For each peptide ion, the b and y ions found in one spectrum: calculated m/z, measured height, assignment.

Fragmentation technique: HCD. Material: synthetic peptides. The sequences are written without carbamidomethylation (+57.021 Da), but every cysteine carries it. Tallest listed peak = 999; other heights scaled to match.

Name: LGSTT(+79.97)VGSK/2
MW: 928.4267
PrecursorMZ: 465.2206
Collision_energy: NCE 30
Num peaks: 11
147.11 70 y1
171.11 410 b2
234.14 50 y2
258.14 60 b3
291.17 340 y3
380.17 50 y7^2
390.23 240 y4
571.25 40 y5
672.30 50 y6
759.33 360 y7
816.35 999 y8

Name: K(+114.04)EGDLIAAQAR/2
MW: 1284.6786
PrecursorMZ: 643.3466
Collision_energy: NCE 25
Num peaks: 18
175.12 50 y1
246.16 90 y2
372.19 330 b2
374.21 100 y3
429.21 40 b3
445.25 160 y4
516.29 450 y5
544.24 100 b4
629.37 280 y6
657.32 150 b5
742.46 230 y7
770.40 220 b6
841.44 110 b7
857.48 80 y8
912.48 70 b8
914.51 999 y9
1040.54 40 b9
1043.55 190 y10

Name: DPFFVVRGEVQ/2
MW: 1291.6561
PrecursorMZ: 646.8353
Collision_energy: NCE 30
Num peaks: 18
147.08 420 y1
213.09 420 b2
246.14 180 y2
360.16 679 b3
432.21 20 y4
507.22 240 b4
524.27 80 b9^2
573.80 30 b10^2
588.31 220 y5
589.32 140 y10^2
606.29 110 b5
687.38 549 y6
786.45 979 y7
861.46 60 b7
933.52 999 y8
1047.53 240 b9
1080.58 360 y9
1146.59 160 b10

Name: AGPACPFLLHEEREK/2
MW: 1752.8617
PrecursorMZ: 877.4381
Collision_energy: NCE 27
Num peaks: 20
226.12 110 b3
297.16 130 b4
457.19 350 b5
561.30 50 y4
649.35 160 y10^2
690.34 150 y5
701.31 40 b7
729.36 430 y11^2
739.86 40 b13^2
804.39 160 b14^2
813.41 999 y13^2
814.39 120 b8
827.40 280 y6
841.92 220 y14^2
927.48 170 b9
940.48 240 y7
1053.57 60 y8
1064.53 60 b10
1297.69 959 y10
1457.72 50 y11

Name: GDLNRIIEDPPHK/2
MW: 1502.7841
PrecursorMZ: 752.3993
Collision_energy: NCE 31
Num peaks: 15
147.11 10 y1
284.17 100 y2
381.22 70 y3
478.28 849 y4
513.76 10 b9^2
556.28 20 b5
562.29 20 b10^2
593.30 10 y5
610.82 10 b11^2
666.38 40 y11^2
679.35 30 b12^2
782.45 20 b7
911.49 50 b8
1026.52 999 b9
1123.57 30 b10

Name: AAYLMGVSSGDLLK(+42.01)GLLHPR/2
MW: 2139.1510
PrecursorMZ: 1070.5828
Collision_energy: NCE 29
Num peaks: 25
272.17 979 y2
306.14 719 b3
409.23 320 y3
419.23 380 b4
522.31 170 y4
550.27 60 b5
607.29 240 b6
692.42 310 y6
706.36 140 b7
717.91 60 y13^2
795.95 250 y15^2
861.47 270 y16^2
862.53 250 y7
918.01 150 y17^2
975.61 70 y8
999.55 170 y18^2
1052.47 50 b11
1088.69 170 y9
1203.72 60 y10
1260.74 300 y11
1347.77 410 y12
1434.81 999 y13
1533.87 150 y14
1590.90 549 y15
1721.94 330 y16

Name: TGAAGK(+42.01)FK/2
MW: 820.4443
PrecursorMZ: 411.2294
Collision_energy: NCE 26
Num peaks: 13
147.11 40 y1
159.08 849 b2
230.11 440 b3
294.18 170 y2
296.68 60 y5^2
301.15 50 b4
332.19 70 y6^2
360.71 20 y7^2
464.29 70 y3
521.31 709 y4
592.35 999 y5
663.38 789 y6
720.40 679 y7

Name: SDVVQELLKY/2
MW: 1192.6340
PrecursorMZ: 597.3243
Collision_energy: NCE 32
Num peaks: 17
182.08 280 y1
203.07 599 b2
302.13 999 b3
310.18 799 y2
401.20 160 b4
423.26 240 y3
446.76 20 y7^2
529.26 60 b5
536.34 150 y4
658.30 180 b6
665.39 280 y5
771.39 150 b7
793.45 519 y6
884.47 70 b8
892.51 729 y7
991.58 220 y8
1106.61 30 y9

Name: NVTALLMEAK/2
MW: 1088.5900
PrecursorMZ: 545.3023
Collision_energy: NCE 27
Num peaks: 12
147.11 10 y1
214.12 300 b2
218.15 40 y2
315.17 50 b3
347.19 30 y3
386.20 20 b4
478.23 80 y4
499.29 10 b5
591.32 100 y5
704.40 140 y6
775.44 200 y7
876.49 999 y8

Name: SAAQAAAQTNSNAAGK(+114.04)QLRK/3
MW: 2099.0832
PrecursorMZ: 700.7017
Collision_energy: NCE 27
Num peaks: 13
159.08 160 b2
230.11 120 b3
358.17 140 b4
429.21 170 b5
500.25 60 b6
650.86 60 y11^2
701.38 370 y12^2
765.41 360 y13^2
800.93 689 y14^2
836.45 999 y15^2
871.97 939 y16^2
936.00 190 y17^2
971.51 110 y18^2

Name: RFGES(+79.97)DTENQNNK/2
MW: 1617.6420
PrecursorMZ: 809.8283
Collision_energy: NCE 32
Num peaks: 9
147.11 839 y1
261.16 959 y2
304.18 659 b2
375.20 999 y3
490.24 789 b4
503.26 579 y4
617.30 509 y5
847.39 739 y7
1244.46 609 b10

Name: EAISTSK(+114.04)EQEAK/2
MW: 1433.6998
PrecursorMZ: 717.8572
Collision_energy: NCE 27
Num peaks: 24
147.11 80 y1
201.09 480 b2
218.15 160 y2
314.17 200 b3
347.19 70 y3
401.20 80 b4
467.24 60 y7^2
475.25 90 y4
502.25 10 b5
517.76 100 y8^2
561.28 410 y9^2
604.29 170 y5
617.82 430 y10^2
653.34 80 y11^2
831.42 30 b7
846.43 180 y6
933.46 460 y7
960.46 30 b8
1034.51 420 y8
1088.52 40 b9
1121.54 999 y9
1217.56 40 b10
1234.63 100 y10
1288.60 30 b11

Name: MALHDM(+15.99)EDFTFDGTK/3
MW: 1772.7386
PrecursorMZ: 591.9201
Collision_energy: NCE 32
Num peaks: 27
147.11 270 y1
203.08 220 b2
248.16 130 y2
284.63 60 b5^2
305.18 709 y3
334.67 40 y6^2
358.15 50 b6^2
420.21 460 y4
422.67 70 b7^2
453.23 110 b4
480.18 260 b8^2
567.28 769 y5
568.25 230 b5
668.33 999 y6
715.29 140 b6
729.80 390 y12^2
786.34 160 y13^2
815.39 539 y7
821.86 340 y14^2
844.33 110 b7
930.42 210 y8
959.36 490 b8
1059.46 70 y9
1106.43 90 b9
1206.50 30 y10
1207.48 30 b10
1321.53 140 y11

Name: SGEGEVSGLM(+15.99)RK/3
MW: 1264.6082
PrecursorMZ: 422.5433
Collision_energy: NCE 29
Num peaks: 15
145.06 539 b2
147.11 70 y1
274.10 90 b3
310.68 70 y5^2
354.20 390 y6^2
403.73 340 y7^2
450.25 80 y3
468.25 120 y8^2
496.76 999 y9^2
561.28 420 y10^2
563.33 40 y4
589.80 539 y11^2
620.35 220 y5
707.39 689 y6
806.46 200 y7